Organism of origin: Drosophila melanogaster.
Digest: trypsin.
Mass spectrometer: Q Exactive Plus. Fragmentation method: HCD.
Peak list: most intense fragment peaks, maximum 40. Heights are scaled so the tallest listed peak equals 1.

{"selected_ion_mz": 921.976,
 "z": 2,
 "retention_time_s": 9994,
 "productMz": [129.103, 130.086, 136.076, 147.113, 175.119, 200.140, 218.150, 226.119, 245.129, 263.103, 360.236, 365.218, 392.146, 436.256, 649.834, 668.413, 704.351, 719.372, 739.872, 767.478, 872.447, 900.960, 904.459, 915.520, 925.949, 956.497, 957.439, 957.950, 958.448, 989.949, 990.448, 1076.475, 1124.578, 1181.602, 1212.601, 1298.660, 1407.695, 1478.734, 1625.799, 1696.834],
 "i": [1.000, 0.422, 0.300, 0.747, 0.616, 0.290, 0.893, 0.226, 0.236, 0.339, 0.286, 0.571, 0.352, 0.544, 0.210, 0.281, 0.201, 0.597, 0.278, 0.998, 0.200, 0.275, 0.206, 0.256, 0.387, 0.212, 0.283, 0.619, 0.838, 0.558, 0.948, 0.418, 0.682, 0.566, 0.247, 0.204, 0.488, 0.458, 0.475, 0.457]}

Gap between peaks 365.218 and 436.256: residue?
The separation is 71.038, consistent with alanine (A) at residue mass 71.037.

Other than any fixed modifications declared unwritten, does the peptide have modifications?
Modified: yes (N-ethylmaleimide on C8).

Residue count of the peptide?
Peptide length = 16 residues.

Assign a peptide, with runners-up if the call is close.
GLREVLVC[Nethylmaleimide]EGPEAFAK (very strong)

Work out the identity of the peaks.
m/z 129.10: y_1-H2O
m/z 767.48: b_7
m/z 218.15: y_2
m/z 147.11: y_1
m/z 1124.58: b_9
m/z 719.37: y_7
m/z 365.22: y_3
m/z 1181.60: b_10
m/z 436.26: y_4
m/z 1407.70: b_12
m/z 1625.80: b_14
m/z 1478.73: b_13
m/z 1696.83: b_15
m/z 130.09: y_1-NH3
m/z 1076.48: y_9
m/z 200.14: y_2-H2O
m/z 668.41: b_6
m/z 739.87: b_13²⁺
m/z 704.35: b_12²⁺

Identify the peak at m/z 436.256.
The peak at m/z 436.256 is assigned to y_4, which represents the last 4 residues (AFAK), charge 1+.